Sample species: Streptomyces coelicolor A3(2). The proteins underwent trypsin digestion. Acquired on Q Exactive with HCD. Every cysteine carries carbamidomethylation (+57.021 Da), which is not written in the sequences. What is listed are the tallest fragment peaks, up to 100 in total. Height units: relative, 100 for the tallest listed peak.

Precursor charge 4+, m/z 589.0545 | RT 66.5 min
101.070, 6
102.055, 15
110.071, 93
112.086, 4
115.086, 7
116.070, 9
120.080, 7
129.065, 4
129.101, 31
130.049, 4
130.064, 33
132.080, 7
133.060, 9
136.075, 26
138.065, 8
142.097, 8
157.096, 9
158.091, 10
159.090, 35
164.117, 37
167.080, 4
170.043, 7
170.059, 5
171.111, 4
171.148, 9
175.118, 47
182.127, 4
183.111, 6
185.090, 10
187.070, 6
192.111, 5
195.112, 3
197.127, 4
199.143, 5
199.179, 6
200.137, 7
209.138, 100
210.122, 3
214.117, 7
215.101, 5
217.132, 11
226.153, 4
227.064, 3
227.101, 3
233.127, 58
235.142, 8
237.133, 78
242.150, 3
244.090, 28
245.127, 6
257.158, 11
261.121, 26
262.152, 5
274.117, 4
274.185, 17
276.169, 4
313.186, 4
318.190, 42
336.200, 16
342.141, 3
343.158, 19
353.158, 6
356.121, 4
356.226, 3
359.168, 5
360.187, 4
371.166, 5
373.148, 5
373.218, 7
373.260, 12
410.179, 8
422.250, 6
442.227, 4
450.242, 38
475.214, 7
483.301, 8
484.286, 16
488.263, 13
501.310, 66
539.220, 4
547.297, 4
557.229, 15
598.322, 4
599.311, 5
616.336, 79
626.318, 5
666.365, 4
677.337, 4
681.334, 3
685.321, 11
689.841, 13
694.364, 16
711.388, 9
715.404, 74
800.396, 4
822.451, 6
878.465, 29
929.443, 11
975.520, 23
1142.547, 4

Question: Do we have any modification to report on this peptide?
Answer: No.

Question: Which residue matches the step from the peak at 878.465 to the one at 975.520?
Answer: Here the gap is 97.055, a match for proline (P) with its residue mass of 97.053.

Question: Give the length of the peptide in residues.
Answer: A total of 20 residues.

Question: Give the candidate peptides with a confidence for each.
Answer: HVVNPFKPSWGEPYVDQVVR, probability 99%

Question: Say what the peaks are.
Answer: y1 (175.118), y2 (274.185), y4 (501.310), y5 (616.336), y6 (715.404), y7 (878.465), y8 (975.520), y8²⁺ (488.263), b2 (237.133), b3 (336.200), b4 (450.242), b5 (547.297), b6 (694.364), b7 (822.451), b12²⁺ (689.841), y1-NH3 (158.091), y2-NH3 (257.158), y3-NH3 (356.226), y4-H2O (483.301), y4-NH3 (484.286), y5-H2O (598.322), y5-NH3 (599.311), b3-H2O (318.190), b6-NH3 (677.337), b12-NH3²⁺ (681.334), a2 (209.138), a4 (422.250), a6 (666.365), internal PS-CO (157.096), internal PS-H2O (167.080), internal VV-CO (171.148), internal PS (185.090), internal GE (187.070), internal VV (199.143), internal VN (214.117), internal VD (215.101), internal PF-CO (217.132), internal KP (226.153), internal EP (227.101), internal PY-CO (233.127), internal DQ (244.090), internal PF (245.127), internal PY (261.121), internal SW (274.117), internal FK (276.169), internal VVN (313.186), internal VDQ (343.158), internal PSW-H2O (353.158), internal NPF (359.168), internal PYV (360.187), internal PSW (371.166), internal WGE (373.148), internal PFK (373.218), internal VDQV (442.227), internal PYVD (475.214), internal PSWGE (557.229), imm. Q (101.070), imm. E (102.055), imm. H (110.071), imm. R-NH3 (112.086), imm. F (120.080), imm. Y (136.075), imm. W (159.090)

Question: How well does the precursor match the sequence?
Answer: Theoretical m/z 589.0577; mass error -5.4 ppm.

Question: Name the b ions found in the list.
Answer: b2, b3, b4, b5, b6, b7 and b12.

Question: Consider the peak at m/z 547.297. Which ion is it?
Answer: Ion: b5. m/z: 547.297. Corresponds to the first 5 residues (HVVNP), charge 1+.